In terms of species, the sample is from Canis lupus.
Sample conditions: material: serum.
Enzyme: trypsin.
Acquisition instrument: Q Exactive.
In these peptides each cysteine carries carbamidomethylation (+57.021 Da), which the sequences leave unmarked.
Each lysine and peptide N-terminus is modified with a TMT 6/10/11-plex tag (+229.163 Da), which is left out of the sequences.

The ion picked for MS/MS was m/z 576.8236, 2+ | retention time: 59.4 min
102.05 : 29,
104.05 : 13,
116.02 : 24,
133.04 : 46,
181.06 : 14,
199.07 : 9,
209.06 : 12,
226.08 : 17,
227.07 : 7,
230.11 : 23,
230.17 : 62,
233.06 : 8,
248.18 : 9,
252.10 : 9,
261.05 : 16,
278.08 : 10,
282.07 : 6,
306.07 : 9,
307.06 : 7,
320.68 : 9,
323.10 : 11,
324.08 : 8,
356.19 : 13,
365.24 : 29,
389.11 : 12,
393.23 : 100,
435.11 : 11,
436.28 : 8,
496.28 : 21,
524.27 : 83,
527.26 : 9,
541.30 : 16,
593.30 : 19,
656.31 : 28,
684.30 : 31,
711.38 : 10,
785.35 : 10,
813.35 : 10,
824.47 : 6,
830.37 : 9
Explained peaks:
230.17 → intact tag
133.04 → C(cam) immonium
230.11 → y2
496.28 → y5-NH3
356.19 → b4²⁺
711.38 → b4
527.26 → b2
824.47 → b5
Plausible peptides:
#1 CHLAIVPN	about even
Neutral mass: 1151.633 Da